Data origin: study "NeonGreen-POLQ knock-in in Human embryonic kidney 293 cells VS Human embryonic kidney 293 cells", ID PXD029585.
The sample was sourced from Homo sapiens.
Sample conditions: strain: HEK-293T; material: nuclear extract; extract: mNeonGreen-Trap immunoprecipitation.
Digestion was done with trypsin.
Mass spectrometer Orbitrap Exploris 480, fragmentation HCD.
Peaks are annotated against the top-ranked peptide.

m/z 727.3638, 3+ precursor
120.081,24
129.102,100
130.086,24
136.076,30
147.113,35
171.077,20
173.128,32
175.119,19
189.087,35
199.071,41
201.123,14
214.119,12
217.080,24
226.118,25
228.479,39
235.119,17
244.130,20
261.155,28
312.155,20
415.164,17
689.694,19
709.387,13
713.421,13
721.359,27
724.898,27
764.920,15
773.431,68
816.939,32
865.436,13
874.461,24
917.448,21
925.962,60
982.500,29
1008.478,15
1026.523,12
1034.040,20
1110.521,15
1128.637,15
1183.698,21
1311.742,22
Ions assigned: 147.11 [y1], 261.16 [y2], 713.42 [y6], 1183.70 [y10], 1311.74 [y11], 724.90 [y12++], 773.43 [y13++], 816.94 [y14++], 874.46 [y15++], 925.96 [y16++], 982.50 [y17++], 217.08 [b2], 129.10 [y1-H2O], 130.09 [y1-NH3], 244.13 [y2-NH3], 764.92 [y13-NH3++], 865.44 [y15-H2O++], 917.45 [y16-NH3++], 199.07 [b2-H2O], 312.16 [b3-H2O], 415.16 [b4-H2O], 1008.48 [b18-H2O++], 189.09 [a2], 721.36 [precursor-H2O+++], 173.13 [internal SL-CO], 201.12 [internal SL], 235.12 [internal PH]
Candidate peptides:
  ESLCDSPHQNLSRPLLENK | 99%
PTMs: none | Backbone bonds with an ion: 11 of 18 | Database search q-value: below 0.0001 | Species: Homo sapiens | Neutral mass: 2179.070 Da